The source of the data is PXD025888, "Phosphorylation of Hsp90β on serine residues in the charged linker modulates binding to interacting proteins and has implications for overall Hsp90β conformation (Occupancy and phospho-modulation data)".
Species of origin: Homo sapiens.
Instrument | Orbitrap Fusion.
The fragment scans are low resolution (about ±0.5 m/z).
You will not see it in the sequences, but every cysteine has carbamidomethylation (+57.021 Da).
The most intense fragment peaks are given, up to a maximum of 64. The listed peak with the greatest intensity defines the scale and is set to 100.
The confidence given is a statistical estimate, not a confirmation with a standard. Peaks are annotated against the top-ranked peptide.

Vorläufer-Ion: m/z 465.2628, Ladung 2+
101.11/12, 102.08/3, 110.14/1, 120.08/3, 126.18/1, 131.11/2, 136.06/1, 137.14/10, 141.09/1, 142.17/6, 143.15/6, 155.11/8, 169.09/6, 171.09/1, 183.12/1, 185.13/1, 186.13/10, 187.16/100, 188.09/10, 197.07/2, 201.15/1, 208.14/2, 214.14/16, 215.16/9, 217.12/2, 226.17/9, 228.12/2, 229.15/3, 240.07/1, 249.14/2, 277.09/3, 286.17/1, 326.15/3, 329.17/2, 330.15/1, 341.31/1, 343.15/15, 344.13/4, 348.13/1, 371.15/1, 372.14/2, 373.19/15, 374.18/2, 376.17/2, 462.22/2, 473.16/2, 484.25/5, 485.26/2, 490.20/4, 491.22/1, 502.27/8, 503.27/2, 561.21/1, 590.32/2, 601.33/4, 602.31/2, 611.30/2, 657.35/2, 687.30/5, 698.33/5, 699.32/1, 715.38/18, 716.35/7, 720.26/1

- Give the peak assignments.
  155.11 y1 +K[Label:13C(6)15N(2)], 226.17 y2 +A, 373.19 y3 +F, 502.27 y4 +E, 601.33 y5 +V, 715.38 y6 +N, 215.16 b2 +TI, 137.14 y1-H2O, 484.25 y4-H2O, 698.33 y6-NH3, 197.07 b2-H2O, 687.30 b6-NH3, 187.16 a2, 120.08 immonium F, 374.18 y3 M+1, 503.27 y4 M+1, 602.31 y5 M+1, 699.32 y6-NH3 M+1, 716.35 y6 M+1

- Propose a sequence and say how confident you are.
  1. TINVEFAK[Label:13C(6)15N(2)] 99%

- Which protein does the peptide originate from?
  RNA-binding protein 10 (RBM10, P98175), residues 376 to 383.

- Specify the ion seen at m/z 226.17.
  The annotation at m/z 226.17 is y2, which stands for the last 2 residues (AK), charge 1+.

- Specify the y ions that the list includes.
  y1, y2, y3, y4, y5 and y6.

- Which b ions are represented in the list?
  b2.